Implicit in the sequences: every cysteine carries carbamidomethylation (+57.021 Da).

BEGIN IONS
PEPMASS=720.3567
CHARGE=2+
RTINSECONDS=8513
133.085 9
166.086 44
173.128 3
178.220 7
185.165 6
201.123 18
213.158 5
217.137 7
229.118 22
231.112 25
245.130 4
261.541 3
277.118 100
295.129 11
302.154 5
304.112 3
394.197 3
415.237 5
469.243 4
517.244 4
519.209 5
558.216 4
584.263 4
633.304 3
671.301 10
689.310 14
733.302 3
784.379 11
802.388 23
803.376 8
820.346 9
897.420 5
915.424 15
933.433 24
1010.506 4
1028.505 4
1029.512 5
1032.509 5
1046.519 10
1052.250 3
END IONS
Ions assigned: 166.09 y1 | 295.13 y2 | 394.20 y3 | 201.12 b2 | 689.31 b8 | 802.39 b9 | 933.43 b10 | 1046.52 b11 | 277.12 y2-H2O | 671.30 b8-H2O | 784.38 b9-H2O | 915.42 b10-H2O | 1028.51 b11-H2O | 173.13 a2 | 185.17 int. LV-CO | 213.16 int. LV | 217.14 int. LM-CO | 229.12 int. VE | 245.13 int. LM | 302.15 int. GLM | 304.11 int. SDT | 415.24 int. GLML | 1029.51 b11-H2O iso1
Call: ISDTGSAGLMLVEF
Reliability: 99%
Not ruled out: -
Modifications: none
Molecular formula: C63H102N14O22S
Mass error: -1.8 ppm
Explained intensity: 77%
Bond coverage: 7 of 13
Species: Homo sapiens
Specificity: one end was not made by the enzyme

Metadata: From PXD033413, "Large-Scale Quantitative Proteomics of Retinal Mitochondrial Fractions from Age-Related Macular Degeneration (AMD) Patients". The biological material was derived from Homo sapiens. The sample: material: retinal pigment epithelium, organelle-enriched fraction; clinical group: early AMD (Minnesota Grading System stage 2). Proteolytic enzyme: trypsin. Instrument for these spectra: Orbitrap Fusion Lumos.